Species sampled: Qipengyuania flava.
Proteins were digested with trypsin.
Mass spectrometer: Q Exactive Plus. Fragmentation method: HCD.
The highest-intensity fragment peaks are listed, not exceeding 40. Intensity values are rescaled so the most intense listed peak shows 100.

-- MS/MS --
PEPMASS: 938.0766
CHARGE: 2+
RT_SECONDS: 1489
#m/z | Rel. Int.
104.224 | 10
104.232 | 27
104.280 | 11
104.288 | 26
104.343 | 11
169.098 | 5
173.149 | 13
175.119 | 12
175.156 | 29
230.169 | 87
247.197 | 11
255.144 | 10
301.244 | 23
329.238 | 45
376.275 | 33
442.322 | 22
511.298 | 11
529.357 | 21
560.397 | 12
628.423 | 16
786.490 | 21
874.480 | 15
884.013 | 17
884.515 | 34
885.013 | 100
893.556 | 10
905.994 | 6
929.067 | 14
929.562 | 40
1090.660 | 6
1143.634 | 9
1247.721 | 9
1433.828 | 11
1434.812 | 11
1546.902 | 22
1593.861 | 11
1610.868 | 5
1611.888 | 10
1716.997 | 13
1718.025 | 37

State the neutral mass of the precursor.
1874.139 Da, from (m/z − 1.00728) × 2.

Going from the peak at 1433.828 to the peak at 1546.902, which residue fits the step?
For a gap of 113.074, the match is leucine or isoleucine (L/I), with residue mass 113.084.

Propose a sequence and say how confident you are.
* [TMT6plex]-VLSVFGTRPEAIK[TMT6plex]	0.99

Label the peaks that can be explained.
230.169 intact tag; 329.238 b1; 929.562 precursor-NH3++; 376.275 y1; 301.244 a1; 1546.902 y12; 442.322 b2; 529.357 b3; 786.490 y5; 628.423 b4; 929.067 precursor-H2O++; 560.397 y3; 1433.828 y11; 1247.721 y9

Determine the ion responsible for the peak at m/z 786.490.
The m/z 786.490 peak is y5, meaning the last 5 residues (PEAIK), charge 1+.

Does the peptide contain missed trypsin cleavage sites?
No.